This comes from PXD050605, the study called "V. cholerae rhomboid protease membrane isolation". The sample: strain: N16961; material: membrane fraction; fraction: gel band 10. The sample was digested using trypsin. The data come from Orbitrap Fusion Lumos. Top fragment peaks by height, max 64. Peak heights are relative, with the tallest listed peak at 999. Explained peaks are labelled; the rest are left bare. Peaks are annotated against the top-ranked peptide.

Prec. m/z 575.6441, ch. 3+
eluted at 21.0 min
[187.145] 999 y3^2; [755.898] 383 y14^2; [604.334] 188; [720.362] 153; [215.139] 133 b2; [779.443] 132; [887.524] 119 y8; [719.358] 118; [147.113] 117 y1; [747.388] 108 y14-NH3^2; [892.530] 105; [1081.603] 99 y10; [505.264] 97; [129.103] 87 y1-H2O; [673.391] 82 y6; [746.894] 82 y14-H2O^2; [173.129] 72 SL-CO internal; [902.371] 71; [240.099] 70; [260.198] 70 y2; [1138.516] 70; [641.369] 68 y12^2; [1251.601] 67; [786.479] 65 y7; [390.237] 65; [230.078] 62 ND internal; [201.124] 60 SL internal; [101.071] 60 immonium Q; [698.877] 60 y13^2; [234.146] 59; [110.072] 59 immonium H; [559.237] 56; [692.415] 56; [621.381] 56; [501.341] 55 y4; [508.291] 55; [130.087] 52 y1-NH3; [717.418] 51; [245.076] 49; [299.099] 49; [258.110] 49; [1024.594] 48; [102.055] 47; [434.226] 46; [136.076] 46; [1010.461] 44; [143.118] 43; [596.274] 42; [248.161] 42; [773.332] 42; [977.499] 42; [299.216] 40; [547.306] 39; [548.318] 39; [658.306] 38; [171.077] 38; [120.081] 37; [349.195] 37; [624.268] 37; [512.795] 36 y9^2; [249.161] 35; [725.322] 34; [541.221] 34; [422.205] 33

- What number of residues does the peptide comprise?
  16 residues.

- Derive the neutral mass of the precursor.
  M = (m/z − 1.00728) × 3 = 1723.910 Da.

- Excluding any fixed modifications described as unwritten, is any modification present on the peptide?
  No, there is none to report.

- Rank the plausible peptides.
  #1 TINDSLGHTIGDQLIK | 99%
Likely co-fragmented peptide: EQLSALYLGR [z=2] - b2 258.110, y4 508.291, y6 692.415, y7 779.443, y8 892.530